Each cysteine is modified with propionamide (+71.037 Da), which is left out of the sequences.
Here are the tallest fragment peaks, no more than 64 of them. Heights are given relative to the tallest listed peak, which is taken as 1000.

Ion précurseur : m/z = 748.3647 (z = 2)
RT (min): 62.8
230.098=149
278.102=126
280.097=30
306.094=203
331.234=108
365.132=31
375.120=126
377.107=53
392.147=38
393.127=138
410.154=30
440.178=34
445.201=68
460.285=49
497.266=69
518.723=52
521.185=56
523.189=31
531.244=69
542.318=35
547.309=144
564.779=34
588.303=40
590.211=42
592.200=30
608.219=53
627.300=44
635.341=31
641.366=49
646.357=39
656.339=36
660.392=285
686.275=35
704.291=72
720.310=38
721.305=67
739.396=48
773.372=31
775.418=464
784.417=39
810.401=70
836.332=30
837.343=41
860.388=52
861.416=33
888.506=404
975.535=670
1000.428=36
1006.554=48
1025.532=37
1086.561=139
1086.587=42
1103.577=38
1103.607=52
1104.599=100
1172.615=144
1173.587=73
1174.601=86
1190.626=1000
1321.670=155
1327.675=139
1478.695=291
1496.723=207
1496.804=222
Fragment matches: 331.234 is y3+ +LAK | 460.285 is y4+ +E | 547.309 is y5+ +S | 660.392 is y6+ +L | 775.418 is y7+ +D | 888.506 is y8+ +L | 975.535 is y9+ +S | 1103.607 is y10+ +Q | 1190.626 is y11+ +S | 1321.670 is y12+ +M | 306.094 is b2+ +CM | 393.127 is b3+ +S | 521.185 is b4+ +Q | 608.219 is b5+ +S | 721.305 is b6+ +L | 836.332 is b7+ +D | 1086.561 is y10-NH3+ | 1172.615 is y11-H2O+ | 1173.587 is y11-NH3+ | 375.120 is b3-H2O+ | 590.211 is b5-H2O+ | 278.102 is a2+ | 365.132 is a3+
Putative peptide: CMSQSLDLSELAK
Match confidence: 99%
Modifications: only the fixed ones | Explained intensity: 63% | Bonds covered: 10 of 12 | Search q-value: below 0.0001 | Species: Homo sapiens | Observed mass: 1494.715 Da

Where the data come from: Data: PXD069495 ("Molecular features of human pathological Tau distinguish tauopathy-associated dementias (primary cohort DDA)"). organism=Homo sapiens. Sample details: material: cerebral cortex; clinical group: Alzheimer disease; extract: sarkosyl-insoluble fraction. Enzymatic digestion was performed using trypsin. Run on timsTOF Pro.